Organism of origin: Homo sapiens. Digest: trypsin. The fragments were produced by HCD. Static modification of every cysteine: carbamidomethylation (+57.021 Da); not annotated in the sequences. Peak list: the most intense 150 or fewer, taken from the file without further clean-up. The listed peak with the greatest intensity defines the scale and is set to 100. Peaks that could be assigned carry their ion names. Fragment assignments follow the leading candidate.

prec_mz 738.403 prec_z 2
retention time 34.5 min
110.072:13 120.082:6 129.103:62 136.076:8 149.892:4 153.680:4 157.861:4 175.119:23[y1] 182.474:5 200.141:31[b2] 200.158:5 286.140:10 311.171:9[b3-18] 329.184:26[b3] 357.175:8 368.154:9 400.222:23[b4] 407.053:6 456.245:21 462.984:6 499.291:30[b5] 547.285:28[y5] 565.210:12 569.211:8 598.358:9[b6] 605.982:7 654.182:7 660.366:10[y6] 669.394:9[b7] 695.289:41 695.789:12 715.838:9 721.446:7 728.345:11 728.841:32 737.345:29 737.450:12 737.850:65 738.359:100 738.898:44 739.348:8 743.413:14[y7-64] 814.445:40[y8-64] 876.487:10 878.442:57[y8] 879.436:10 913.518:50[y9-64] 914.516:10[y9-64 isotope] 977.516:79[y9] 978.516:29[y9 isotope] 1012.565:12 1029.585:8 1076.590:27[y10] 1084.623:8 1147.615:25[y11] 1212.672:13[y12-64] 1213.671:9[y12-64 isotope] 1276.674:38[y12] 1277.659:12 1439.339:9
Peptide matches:
- AKEAVVAM(+15.99)IGSVER: high, 99%
Formula: C62H110N18O21S
Calculated mass: 1474.7814 Da
Intensity explained: 48%
From protein: Pleckstrin homology domain-containing family G member 5 (PLEKHG5, O94827)
Position in protein: 507-520
Organism: Homo sapiens
Precursor neutral mass: 1474.791 Da
Order taken from the database: A1-K2, G10-E13